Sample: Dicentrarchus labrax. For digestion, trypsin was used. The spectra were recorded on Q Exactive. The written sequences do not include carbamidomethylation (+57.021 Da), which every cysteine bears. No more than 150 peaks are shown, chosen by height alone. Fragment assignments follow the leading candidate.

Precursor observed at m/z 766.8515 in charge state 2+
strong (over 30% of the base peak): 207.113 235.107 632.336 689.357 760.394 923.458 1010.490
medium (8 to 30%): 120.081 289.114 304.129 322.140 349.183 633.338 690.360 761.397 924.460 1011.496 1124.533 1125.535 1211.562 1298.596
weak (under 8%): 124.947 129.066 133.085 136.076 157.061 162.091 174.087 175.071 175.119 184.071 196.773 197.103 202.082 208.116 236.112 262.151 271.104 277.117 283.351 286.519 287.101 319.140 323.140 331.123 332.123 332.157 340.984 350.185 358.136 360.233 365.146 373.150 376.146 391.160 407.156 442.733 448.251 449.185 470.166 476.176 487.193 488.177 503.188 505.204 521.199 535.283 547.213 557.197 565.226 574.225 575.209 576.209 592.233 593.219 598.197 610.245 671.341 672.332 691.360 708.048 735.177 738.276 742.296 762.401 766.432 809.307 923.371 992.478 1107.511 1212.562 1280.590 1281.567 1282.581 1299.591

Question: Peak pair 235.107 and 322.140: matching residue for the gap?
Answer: The difference is 87.033, which corresponds to serine (S), residue mass 87.032.

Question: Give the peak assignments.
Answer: 175.119 (y1 +R), 262.151 (y2 +S), 349.183 (y3 +S), 448.251 (y4 +V), 535.283 (y5 +S), 632.336 (y6 +P), 689.357 (y7 +G), 760.394 (y8 +A), 923.458 (y9 +Y), 1010.490 (y10 +S), 1124.533 (y11 +N), 1211.562 (y12 +S), 1298.596 (y13 +S), 235.107 (b2 +SF), 322.140 (b3 +S), 610.245 (b6 +SNS), 332.157 (y3-17), 671.341 (y7-18), 672.332 (y7-17), 992.478 (y10-18), 1107.511 (y11-17), 1280.590 (y13-18), 1281.567 (y13-17), 304.129 (b3-18), 391.160 (b4-18), 505.204 (b5-18), 592.233 (b6-18), 593.219 (b6-17), 207.113 (a2), 129.066 (internal AG), 157.061 (internal SS-18), 174.087 (internal SN-28), 175.071 (internal SS), 184.071 (internal SN-18), 202.082 (internal SN), 271.104 (internal SSN-18), 289.114 (internal SSN), 365.146 (internal NSY), 376.146 (internal SSNS), 120.081 (immonium F), 136.076 (immonium Y), 208.116 (a2 13C), 236.112 (b2 13C), 323.140 (b3 13C), 350.185 (y3 13C), 633.338 (y6 13C), 690.360 (y7 13C), 691.360 (y7 13C2), 761.397 (y8 13C), 762.401 (y8 13C2), 924.460 (y9 13C), 1011.496 (y10 13C), 1125.535 (y11 13C), 1212.562 (y12 13C), 1282.581 (y13-17 13C), 1299.591 (y13 13C)

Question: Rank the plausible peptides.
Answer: SFSSNSYAGPSVSSR [99%]

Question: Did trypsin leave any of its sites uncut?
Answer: Count: 0.

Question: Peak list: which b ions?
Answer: b2, b3 and b6.

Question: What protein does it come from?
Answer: Keratin 5 (krt5, A0A8C4GPA9), residues 20 to 34.

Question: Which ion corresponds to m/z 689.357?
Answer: m/z 689.357 is due to y7, that is, the last 7 residues (GPSVSSR), charge 1+.